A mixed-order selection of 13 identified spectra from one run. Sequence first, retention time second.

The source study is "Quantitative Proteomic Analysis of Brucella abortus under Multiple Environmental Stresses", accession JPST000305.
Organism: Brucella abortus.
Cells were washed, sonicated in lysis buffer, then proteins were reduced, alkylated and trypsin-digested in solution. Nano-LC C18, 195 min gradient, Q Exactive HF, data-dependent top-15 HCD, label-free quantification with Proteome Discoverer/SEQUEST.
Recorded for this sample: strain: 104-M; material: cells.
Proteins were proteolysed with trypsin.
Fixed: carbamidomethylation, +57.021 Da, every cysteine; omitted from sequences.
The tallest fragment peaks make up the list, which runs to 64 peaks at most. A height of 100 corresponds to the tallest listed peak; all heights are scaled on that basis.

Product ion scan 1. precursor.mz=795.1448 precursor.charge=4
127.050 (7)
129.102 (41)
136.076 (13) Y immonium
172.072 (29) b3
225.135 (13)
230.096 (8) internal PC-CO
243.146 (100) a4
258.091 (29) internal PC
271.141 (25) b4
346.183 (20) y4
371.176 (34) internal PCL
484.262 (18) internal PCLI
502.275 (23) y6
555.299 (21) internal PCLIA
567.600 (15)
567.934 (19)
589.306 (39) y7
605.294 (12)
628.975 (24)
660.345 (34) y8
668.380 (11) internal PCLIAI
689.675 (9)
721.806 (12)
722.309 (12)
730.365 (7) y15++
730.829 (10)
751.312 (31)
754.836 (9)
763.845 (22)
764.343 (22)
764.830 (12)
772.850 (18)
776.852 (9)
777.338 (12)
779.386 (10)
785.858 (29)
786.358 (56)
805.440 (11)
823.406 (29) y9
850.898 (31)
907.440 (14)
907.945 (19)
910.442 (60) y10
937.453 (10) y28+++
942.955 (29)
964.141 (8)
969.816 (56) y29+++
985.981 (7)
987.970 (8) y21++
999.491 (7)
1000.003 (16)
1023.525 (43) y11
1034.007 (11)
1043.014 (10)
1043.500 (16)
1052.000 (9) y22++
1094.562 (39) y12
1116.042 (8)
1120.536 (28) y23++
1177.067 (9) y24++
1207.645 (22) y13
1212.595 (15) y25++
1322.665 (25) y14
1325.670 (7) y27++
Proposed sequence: GGGVPCLIAIHQDASGNAHDLALSYASGVGGGR
Reliability: 0.99
Retention time: 58.3 min

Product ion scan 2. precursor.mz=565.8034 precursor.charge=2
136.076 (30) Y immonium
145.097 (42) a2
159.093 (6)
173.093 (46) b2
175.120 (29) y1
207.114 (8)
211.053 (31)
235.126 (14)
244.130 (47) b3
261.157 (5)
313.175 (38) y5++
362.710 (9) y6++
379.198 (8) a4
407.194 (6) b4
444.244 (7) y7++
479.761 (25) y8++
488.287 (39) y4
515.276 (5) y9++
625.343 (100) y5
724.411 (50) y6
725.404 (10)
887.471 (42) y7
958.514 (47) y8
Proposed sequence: TAAYVHALER
Reliability: 0.99
Retention time: 29.0 min

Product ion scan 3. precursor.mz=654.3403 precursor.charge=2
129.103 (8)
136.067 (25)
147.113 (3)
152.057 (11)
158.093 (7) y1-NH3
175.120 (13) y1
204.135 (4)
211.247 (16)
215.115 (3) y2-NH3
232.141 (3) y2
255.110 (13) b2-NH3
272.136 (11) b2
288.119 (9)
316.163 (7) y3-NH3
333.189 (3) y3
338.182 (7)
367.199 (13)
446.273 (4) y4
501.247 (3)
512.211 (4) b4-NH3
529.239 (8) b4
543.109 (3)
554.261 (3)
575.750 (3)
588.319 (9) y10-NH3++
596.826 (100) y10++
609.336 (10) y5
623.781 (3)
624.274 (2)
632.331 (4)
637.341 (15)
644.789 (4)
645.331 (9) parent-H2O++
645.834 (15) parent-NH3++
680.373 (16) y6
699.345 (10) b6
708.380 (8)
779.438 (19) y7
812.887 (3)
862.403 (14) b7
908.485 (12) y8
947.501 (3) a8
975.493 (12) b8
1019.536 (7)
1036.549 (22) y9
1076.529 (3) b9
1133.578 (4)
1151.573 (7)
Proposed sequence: DRQEVAYLTGR
Reliability: 0.99
Retention time: 33.7 min

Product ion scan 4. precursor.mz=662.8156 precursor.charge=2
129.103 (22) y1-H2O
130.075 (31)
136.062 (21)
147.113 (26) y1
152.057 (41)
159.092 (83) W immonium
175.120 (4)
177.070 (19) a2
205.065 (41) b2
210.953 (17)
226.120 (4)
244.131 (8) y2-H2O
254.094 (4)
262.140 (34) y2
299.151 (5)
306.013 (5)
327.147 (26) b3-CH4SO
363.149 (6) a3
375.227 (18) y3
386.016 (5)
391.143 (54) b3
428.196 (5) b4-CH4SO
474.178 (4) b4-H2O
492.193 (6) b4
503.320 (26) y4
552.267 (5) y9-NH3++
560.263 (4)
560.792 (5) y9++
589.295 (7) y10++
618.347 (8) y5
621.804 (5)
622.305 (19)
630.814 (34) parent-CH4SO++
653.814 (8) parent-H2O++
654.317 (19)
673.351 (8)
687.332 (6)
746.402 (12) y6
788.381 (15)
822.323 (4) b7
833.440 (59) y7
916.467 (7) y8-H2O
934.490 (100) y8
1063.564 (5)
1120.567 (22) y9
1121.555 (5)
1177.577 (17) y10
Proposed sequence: M(+15.99)GWTSQDKLDK
Reliability: 0.99
Retention time: 24.4 min

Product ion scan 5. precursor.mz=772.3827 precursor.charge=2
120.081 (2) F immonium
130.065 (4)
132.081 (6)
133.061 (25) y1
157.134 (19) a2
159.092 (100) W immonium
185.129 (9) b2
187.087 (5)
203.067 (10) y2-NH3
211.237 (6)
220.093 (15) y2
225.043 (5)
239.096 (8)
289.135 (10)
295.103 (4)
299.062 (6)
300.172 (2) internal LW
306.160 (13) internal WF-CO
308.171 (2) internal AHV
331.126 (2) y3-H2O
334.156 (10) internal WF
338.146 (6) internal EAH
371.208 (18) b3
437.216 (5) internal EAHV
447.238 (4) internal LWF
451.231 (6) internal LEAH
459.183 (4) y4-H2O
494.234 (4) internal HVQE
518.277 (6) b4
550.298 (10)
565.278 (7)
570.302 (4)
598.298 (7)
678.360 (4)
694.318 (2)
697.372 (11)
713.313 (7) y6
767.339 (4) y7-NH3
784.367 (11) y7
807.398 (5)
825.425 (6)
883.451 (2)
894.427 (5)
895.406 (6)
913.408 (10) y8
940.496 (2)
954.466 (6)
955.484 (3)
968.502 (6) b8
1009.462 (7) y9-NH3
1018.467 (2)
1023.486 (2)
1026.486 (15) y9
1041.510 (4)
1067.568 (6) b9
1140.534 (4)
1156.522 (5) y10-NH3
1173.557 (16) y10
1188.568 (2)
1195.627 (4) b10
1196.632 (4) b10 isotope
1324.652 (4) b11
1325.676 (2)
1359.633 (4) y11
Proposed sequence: ALWFLEAHVQESN
Reliability: 0.99
Retention time: 66.7 min

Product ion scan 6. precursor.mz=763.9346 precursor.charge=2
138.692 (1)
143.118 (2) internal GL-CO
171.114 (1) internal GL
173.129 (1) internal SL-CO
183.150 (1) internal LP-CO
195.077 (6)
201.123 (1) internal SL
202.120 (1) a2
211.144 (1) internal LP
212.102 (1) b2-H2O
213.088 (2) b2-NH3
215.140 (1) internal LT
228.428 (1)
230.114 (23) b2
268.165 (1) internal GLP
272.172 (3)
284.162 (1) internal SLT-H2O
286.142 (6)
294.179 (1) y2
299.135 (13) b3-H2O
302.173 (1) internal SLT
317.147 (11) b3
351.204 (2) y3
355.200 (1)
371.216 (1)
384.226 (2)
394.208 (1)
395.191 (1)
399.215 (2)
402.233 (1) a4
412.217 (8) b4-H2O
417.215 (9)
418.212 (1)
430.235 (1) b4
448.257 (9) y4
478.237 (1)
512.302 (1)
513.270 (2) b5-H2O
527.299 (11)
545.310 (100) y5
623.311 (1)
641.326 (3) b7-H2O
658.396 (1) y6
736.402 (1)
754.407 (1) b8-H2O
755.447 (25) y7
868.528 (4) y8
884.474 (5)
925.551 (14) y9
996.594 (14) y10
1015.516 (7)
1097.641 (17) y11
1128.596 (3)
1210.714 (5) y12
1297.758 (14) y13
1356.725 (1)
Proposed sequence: TQSLTAGLPIPPGFK
Reliability: 0.99
Retention time: 64.3 min

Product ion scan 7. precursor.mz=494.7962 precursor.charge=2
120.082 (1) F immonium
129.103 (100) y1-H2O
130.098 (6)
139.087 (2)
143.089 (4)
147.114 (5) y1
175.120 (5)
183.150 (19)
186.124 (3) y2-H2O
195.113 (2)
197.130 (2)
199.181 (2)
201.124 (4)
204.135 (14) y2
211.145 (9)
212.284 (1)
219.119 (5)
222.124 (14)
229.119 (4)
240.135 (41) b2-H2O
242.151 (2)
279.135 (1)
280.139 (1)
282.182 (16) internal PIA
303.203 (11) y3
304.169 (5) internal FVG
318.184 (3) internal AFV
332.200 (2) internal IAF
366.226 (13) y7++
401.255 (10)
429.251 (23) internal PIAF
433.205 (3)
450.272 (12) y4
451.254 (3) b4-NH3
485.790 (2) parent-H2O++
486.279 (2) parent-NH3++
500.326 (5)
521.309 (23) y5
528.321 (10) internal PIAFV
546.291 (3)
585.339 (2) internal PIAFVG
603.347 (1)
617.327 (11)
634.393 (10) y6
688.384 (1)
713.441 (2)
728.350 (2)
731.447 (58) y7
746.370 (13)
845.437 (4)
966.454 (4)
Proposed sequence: EKPIAFVGK
Reliability: 0.99
Another precursor seems to contribute: AAVEALEER [z=2] - 175.120 y1, 242.151 b3, 433.205 y3, 546.291 y4, 617.327 y5, 746.370 y6, 845.437 y7
Retention time: 28.6 min

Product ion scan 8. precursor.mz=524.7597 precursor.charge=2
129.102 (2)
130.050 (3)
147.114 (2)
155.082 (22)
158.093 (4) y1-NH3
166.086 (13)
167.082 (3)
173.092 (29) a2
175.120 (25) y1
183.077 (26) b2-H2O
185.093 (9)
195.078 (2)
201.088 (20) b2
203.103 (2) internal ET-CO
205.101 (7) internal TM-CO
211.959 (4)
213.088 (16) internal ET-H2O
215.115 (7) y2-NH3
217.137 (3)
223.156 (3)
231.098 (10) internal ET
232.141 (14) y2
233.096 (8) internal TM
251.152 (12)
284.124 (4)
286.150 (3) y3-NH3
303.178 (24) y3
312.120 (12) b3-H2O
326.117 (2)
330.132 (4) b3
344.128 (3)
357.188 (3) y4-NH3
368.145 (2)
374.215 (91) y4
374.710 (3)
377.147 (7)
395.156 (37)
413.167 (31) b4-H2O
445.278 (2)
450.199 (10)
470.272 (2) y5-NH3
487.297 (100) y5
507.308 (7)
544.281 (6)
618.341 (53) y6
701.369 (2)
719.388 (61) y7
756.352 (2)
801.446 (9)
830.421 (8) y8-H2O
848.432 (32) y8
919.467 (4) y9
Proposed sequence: EAETMIAAGR
Reliability: 0.99
Retention time: 26.5 min

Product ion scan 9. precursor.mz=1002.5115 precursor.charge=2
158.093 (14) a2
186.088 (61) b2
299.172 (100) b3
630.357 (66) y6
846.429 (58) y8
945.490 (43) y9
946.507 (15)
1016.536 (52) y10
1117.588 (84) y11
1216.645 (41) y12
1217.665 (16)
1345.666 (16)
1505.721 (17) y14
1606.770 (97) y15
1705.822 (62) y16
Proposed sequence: NAIVTCEVTAVTDGGLEVR
Reliability: 0.99
Retention time: 59.5 min

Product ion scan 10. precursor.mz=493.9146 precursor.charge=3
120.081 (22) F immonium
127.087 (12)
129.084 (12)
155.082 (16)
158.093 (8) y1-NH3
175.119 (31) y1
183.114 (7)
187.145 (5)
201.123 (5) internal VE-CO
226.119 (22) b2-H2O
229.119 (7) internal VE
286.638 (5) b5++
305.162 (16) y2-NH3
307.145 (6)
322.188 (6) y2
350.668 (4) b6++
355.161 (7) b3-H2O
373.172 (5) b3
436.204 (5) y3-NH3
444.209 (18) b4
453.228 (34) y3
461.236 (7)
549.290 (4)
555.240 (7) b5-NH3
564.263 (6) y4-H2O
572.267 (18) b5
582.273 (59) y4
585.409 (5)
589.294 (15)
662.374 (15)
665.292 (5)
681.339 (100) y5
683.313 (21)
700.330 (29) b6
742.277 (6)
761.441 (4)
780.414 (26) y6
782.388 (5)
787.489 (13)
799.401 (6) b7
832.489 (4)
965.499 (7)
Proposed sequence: KDEAQQVVEMFR
Reliability: 0.99
Retention time: 51.9 min

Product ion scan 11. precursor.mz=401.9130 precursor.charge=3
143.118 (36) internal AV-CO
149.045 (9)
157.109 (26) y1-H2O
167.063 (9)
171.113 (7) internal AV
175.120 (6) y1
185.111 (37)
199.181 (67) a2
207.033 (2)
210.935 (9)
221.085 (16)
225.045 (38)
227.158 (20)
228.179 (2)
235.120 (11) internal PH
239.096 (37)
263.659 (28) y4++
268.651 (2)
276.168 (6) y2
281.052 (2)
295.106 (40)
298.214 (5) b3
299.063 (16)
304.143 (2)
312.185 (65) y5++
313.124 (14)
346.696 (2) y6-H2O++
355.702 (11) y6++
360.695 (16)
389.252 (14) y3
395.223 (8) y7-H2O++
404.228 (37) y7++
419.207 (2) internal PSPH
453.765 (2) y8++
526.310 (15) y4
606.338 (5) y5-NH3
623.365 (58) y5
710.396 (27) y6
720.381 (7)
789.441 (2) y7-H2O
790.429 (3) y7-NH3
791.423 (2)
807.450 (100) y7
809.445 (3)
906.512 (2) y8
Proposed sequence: IIAVPSPHLTR
Reliability: 0.99
Retention time: 41.5 min

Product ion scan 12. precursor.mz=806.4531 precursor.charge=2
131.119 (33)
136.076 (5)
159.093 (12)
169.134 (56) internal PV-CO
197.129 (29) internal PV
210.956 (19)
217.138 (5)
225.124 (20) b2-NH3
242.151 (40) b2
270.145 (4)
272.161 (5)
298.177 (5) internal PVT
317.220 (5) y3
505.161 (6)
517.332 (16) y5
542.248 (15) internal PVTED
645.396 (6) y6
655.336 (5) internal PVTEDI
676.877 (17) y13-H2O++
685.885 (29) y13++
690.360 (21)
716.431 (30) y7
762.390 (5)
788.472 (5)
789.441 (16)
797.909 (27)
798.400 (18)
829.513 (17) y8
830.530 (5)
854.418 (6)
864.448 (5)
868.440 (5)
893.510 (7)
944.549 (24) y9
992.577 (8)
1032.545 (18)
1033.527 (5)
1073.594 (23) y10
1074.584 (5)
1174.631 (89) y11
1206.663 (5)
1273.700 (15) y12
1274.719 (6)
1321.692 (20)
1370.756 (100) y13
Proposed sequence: LQPVTEDIAQSLGLK
Reliability: 0.99
Retention time: 68.7 min

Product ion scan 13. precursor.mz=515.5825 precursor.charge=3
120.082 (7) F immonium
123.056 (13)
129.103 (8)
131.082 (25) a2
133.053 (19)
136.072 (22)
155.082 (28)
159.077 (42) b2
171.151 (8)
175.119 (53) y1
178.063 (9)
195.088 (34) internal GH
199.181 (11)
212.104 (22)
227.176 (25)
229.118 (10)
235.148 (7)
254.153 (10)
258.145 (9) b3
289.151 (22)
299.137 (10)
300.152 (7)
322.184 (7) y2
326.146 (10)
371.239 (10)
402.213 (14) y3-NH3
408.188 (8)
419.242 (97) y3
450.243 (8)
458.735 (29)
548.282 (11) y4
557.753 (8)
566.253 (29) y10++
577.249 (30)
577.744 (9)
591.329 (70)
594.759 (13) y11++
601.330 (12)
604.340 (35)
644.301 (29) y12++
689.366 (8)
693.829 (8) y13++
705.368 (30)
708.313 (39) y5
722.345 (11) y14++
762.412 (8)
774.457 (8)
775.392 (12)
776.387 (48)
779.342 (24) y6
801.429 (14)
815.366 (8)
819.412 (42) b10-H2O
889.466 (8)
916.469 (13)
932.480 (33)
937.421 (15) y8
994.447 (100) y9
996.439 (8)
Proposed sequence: TGVVGHGGTACEPFR
Reliability: 0.99
Retention time: 29.1 min